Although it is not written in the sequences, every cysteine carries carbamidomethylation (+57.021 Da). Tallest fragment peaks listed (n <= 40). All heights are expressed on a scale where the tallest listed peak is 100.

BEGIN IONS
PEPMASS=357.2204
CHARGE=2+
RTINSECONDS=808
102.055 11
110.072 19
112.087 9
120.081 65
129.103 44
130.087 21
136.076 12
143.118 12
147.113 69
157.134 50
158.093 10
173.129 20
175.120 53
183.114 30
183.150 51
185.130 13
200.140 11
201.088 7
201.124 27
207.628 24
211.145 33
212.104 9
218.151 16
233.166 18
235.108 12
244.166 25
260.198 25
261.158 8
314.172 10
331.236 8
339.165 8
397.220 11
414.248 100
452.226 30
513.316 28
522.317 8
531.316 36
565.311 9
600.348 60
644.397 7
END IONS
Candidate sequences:
- ISVPAAR (0.95)
Elemental formula: C31H56N10O9
Theoretical neutral mass: 712.4232 Da
Mass error: +4.3 ppm
From protein: Synaptopodin 2-like protein (Synpo2l, Q8BWB1)
Precursor neutral mass: 712.426 Da
Order not shown by the fragments: P4-A6
Fragment assignments:
  112.087 R-NH3 immonium
  158.093 y1-NH3
  173.129 a2
  175.120 y1
  183.114 b2-H2O
  201.124 b2
  207.628 y4++
  397.220 y4-NH3
  414.248 y4
  513.316 y5
  600.348 y6

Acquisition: Sample species: Mus musculus. Conditions of this sample: strain: C2C12; material: cells; treatment: lactate; dose: 50 mM; extract: anti-lactyl-lysine immunoprecipitation. Proteolysis: trypsin. Fragmentation by HCD; spectra measured on Orbitrap Exploris 480.